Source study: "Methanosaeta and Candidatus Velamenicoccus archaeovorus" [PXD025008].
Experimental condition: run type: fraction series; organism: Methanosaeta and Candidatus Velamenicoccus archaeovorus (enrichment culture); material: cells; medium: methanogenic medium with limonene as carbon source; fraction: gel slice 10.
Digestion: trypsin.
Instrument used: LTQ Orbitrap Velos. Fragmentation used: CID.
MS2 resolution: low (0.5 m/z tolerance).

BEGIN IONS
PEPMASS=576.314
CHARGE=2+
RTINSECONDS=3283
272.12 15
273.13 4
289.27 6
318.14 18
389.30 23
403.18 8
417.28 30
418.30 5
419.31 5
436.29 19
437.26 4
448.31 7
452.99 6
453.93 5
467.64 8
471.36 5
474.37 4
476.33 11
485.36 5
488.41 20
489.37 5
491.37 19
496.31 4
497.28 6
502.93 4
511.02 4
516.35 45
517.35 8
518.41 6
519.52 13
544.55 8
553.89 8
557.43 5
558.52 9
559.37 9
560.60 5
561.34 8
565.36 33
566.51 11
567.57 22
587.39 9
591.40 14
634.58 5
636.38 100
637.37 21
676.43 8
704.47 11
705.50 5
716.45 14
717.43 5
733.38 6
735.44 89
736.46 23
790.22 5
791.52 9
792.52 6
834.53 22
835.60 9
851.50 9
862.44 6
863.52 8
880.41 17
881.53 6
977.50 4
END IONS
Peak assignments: 289.27: y(2) +NR; 436.29: y(3) +F; 565.36: y(4) +E; 636.38: y(5) +A; 735.44: y(6) +V; 834.53: y(7) +V; 491.37: y(8)^2 +F; 318.14: b(3) +LGF; 417.28: b(4) +V; 516.35: b(5) +V; 587.39: b(6) +A; 716.45: b(7) +E; 863.52: b(8) +F; 977.50: b(9) +N; 389.30: a(4); 488.41: a(5); 559.37: a(6); 567.57: parent-H2O^2; 437.26: y(3)+i; 517.35: b(5)+i; 566.51: y(4)+i; 637.37: y(5)+i; 736.46: y(6)+i; 835.60: y(7)+i
Candidates: {"LGFVVAEFNR": 0.99}
Modified residues: none
Elemental formula: C54H82N14O14
Calculated monoisotopic mass: 1150.6135 Da
Bonds covered: 8 of 9
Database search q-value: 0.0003
Precursor neutral mass: 1150.613 Da
Order taken from the database: L1-G2